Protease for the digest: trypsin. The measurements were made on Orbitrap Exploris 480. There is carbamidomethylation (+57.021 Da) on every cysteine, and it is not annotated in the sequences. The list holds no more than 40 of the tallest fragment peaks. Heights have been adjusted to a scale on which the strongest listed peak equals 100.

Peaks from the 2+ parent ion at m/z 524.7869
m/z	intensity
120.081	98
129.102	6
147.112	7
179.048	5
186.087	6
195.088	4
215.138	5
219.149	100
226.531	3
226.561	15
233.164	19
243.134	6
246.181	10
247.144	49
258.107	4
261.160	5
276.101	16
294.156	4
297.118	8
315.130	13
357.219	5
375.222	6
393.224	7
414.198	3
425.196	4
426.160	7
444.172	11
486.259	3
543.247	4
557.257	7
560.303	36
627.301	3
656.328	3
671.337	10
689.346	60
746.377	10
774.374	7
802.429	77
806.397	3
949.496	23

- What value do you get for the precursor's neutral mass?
  1047.559 Da. Working: subtract the proton mass 1.00728 from the m/z, then multiply by 2.

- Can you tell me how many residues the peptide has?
  Residues: 9.

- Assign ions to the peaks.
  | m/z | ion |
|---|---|
| 147.112 | y1 +K |
| 246.181 | y2 +V |
| 375.222 | y3 +E |
| 560.303 | y5 +GQ |
| 689.346 | y6 +E |
| 802.429 | y7 +I |
| 949.496 | y8 +F |
| 247.144 | b2 +VF |
| 129.102 | y1-H2O |
| 486.259 | y4-NH3 |
| 671.337 | y6-H2O |
| 219.149 | a2 |
| 186.087 | int. GQ |
| 215.138 | int. IE-CO |
| 233.164 | int. FI-CO |
| 243.134 | int. IE |
| 258.107 | int. QE |
| 261.160 | int. FI |
| 297.118 | int. EGQ-H2O |
| 315.130 | int. EGQ |
| 414.198 | int. GQEV |
| 444.172 | int. EGQE |
| 120.081 | immonium F |

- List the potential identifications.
  VFIEGQEVK
Confidence: almost certain, 99%